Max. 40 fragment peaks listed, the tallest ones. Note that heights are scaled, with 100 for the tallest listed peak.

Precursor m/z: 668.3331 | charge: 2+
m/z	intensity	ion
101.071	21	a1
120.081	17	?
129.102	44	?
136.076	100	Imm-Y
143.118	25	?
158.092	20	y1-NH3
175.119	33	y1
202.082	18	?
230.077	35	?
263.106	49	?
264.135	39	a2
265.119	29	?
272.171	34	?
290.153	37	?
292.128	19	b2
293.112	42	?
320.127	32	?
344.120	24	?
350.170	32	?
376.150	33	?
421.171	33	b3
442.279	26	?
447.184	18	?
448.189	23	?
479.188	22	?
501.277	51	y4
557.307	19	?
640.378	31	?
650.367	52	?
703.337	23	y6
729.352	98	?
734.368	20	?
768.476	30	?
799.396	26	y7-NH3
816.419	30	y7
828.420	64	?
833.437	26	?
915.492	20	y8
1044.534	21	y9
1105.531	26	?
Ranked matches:
* [Carbamidomethyl]-AYEVLSDPQTR | 65%
Measured neutral mass: 1334.652 Da

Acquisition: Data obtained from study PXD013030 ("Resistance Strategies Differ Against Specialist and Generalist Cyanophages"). Recorded for this sample: organism: Synechococcus; treatment: cyanophage infection. Digest: trypsin. Recorded with HCD fragmentation (instrument: Q Exactive).